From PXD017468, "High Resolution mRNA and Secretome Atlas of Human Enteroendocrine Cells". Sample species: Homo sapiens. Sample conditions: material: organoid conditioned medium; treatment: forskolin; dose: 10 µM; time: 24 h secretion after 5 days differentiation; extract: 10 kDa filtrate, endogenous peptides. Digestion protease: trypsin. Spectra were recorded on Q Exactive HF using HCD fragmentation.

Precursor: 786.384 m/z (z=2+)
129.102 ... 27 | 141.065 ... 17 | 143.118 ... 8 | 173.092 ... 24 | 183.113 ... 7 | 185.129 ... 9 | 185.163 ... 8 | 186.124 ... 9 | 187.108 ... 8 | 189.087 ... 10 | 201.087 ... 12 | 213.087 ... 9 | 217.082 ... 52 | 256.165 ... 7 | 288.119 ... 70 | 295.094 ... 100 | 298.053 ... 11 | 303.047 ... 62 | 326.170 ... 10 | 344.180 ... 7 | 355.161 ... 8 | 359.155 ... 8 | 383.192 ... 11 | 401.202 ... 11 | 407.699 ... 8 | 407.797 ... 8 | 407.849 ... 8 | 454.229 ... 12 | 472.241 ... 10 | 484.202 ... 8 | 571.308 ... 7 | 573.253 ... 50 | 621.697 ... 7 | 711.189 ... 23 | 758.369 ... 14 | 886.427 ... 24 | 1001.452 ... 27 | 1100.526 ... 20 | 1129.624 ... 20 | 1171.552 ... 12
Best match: SEALAVDGAGKPGAEEA
Reliability: near certain
Other possibilities: none
Calculated mass: 1570.7475 Da; From protein: Chromogranin-A (CHGA, P10645); Location: 272-288; Species: Homo sapiens; Precursor neutral mass: 1570.753 Da; Termini: one end was not made by the enzyme; Stretches of unproven order: S1-E2, G8-A9, G10-K11, P12-A17
Identified fragments:
129.102 ... 27 = ? | 141.065 ... 17 = ? | 143.118 ... 8 = ? | 173.092 ... 24 = ? | 183.113 ... 7 = ? | 185.129 ... 9 = internal AL | 185.163 ... 8 = ? | 186.124 ... 9 = internal GK | 187.108 ... 8 = ? | 189.087 ... 10 = a2 | 201.087 ... 12 = y2-H2O | 213.087 ... 9 = ? | 217.082 ... 52 = b2 | 256.165 ... 7 = internal ALA | 288.119 ... 70 = b3 | 295.094 ... 100 = ? | 298.053 ... 11 = ? | 303.047 ... 62 = ? | 326.170 ... 10 = ? | 344.180 ... 7 = ? | 355.161 ... 8 = internal PGAE | 359.155 ... 8 = ? | 383.192 ... 11 = b4-H2O | 401.202 ... 11 = b4 | 407.699 ... 8 = ? | 407.797 ... 8 = ? | 407.849 ... 8 = ? | 454.229 ... 12 = b5-H2O | 472.241 ... 10 = b5 | 484.202 ... 8 = internal PGAEE | 571.308 ... 7 = b6 | 573.253 ... 50 = y6 | 621.697 ... 7 = ? | 711.189 ... 23 = ? | 758.369 ... 14 = y8 | 886.427 ... 24 = y10 | 1001.452 ... 27 = y11 | 1100.526 ... 20 = y12 | 1129.624 ... 20 = ? | 1171.552 ... 12 = y13